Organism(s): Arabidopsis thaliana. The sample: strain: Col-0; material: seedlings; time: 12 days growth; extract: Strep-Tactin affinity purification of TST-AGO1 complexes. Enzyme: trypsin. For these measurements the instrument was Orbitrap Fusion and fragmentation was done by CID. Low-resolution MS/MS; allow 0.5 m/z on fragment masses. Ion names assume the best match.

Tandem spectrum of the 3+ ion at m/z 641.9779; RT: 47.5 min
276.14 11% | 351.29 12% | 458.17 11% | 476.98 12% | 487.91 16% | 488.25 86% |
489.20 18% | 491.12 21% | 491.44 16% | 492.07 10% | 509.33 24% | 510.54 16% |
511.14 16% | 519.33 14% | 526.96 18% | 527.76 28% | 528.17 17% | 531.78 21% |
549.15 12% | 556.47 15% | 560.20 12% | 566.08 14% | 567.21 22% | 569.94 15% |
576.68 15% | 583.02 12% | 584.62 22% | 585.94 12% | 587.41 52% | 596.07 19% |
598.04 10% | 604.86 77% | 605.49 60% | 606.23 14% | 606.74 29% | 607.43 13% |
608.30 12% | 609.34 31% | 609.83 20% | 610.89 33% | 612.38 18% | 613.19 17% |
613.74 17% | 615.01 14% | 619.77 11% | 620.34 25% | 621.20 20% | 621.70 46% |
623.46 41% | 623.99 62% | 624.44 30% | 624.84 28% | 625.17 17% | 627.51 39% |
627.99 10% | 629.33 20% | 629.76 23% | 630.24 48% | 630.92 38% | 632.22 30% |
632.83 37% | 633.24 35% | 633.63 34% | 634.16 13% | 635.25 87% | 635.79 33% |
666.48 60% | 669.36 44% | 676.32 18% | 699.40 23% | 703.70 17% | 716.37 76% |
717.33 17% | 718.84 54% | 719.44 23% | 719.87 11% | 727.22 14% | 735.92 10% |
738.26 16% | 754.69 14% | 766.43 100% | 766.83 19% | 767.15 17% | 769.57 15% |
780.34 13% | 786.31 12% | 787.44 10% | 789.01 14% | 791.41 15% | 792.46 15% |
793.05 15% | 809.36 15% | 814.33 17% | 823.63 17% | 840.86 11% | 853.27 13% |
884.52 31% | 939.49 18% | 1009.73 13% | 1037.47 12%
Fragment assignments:
276.14,y_2+
488.25,y_4+
587.41,y_5+
716.37,y_6+
458.17,y_8++
531.78,y_9++
699.40,b_7+
604.86,b_11++
669.36,b_12++
718.84,b_13++
489.20,y_4+ isotope
717.33,y_6+ isotope
Rank 1: VNLGSEVYM(+15.99)QAEVPDTR, confident, 99%
Modifications: oxidation on M9
Precursor mass error: +3.9 ppm
Explained intensity: 20%
Backbone bonds with an ion: 7 of 16
Measured neutral mass: 1922.912 Da